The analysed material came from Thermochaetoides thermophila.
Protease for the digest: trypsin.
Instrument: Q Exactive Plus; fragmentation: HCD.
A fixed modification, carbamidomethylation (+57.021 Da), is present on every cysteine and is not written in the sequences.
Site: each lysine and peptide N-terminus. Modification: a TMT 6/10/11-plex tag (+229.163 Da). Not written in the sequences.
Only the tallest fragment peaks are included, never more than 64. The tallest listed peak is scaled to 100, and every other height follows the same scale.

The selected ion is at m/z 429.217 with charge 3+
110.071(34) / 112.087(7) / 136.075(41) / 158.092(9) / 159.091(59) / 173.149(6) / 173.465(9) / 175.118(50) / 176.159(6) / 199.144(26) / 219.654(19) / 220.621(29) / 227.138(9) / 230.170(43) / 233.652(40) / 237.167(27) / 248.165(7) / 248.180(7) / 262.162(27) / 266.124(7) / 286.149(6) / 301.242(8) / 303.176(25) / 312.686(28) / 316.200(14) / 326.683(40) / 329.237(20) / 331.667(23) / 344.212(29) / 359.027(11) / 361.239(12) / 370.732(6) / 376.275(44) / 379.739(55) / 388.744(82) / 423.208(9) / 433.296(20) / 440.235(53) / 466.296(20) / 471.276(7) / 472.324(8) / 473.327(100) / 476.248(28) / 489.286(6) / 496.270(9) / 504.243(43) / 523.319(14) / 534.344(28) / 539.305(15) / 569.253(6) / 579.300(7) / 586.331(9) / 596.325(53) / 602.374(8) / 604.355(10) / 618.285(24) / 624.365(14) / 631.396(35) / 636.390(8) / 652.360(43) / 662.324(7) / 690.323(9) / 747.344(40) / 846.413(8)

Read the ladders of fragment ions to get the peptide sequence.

A neutral mass of 1284.629 Da follows from the precursor at m/z 429.217 with charge 3+.

y ladder from the C-terminus, baseline water + proton = 19.018:
y1 175.118: +156.100 = R
y2 303.176: +128.058 = Q
y3 440.235: +137.059 = H
y4 539.305: +99.070 = V
y5 596.325: +57.020 = G
Interval from the last y ion to the full peptide (MH+): 689.31 = a gap that this step does not resolve

The b ions, taken from the N-terminus, build up from a proton (1.007):
b1 344.212: +343.205 = N with the terminal +229.16
b2 504.243: +160.031 = C(+57.02)
b3 690.323: +186.080 = W
b4 747.344: +57.021 = G
b5 846.413: +99.069 = V
Last b ion to MH+ minus water: 421.21 = a gap that this step does not resolve

The peptide matched here is NCWGVHQR; its mass is calculated as 1284.635 Da.

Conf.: 99%
Annotation: imm. H 110.071, imm. R-NH3 112.087, y1-NH3 158.092, imm. W 159.091, y1 175.118, y3²⁺ 220.621, whole tag 230.170, y2-NH3 286.149, y2 303.176, b1 344.212, y3 440.235, a2 476.248, b2 504.243, y4 539.305, y5-NH3 579.300, y5 596.325, a3 662.324, b3 690.323, b4 747.344, b5 846.413